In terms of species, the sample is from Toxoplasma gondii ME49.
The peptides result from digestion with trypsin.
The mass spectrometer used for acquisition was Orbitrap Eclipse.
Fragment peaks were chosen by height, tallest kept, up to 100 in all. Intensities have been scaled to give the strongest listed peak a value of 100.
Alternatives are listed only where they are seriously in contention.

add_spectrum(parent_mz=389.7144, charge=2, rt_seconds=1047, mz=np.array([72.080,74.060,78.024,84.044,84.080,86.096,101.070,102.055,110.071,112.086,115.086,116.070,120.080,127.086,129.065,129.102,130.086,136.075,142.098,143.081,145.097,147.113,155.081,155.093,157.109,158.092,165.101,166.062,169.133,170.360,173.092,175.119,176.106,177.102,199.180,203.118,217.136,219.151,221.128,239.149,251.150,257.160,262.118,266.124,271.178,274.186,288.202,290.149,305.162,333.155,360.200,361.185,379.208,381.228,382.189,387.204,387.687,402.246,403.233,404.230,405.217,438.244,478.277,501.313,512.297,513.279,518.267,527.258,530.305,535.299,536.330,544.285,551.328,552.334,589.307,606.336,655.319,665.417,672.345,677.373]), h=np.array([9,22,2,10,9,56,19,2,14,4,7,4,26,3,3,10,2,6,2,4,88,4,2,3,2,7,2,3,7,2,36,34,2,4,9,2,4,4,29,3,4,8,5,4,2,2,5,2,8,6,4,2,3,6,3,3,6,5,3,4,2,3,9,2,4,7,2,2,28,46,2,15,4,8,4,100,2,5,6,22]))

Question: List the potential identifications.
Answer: TAAGGFVR, probability 0.99

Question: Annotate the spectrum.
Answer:
| m/z | ion |
|---|---|
| 72.08 | immonium V |
| 74.06 | a_1 |
| 101.07 | int. AG-CO |
| 112.09 | immonium R-NH3 |
| 115.09 | int. AA-CO |
| 120.08 | immonium F |
| 129.07 | int. AG |
| 143.08 | int. AA |
| 145.10 | a_2 |
| 155.08 | b_2-H2O |
| 157.11 | y_1-H2O |
| 158.09 | y_1-NH3 |
| 173.09 | b_2 |
| 175.12 | y_1 |
| 257.16 | y_2-NH3 |
| 262.12 | int. GGF |
| 274.19 | y_2 |
| 333.16 | int. AGGF |
| 361.19 | int. GGFV |
| 404.23 | y_3-NH3 |
| 478.28 | y_4 |
| 518.27 | y_5-NH3 |
| 535.30 | y_5 |
| 589.31 | y_6-NH3 |
| 606.34 | y_6 |
| 677.37 | y_7 |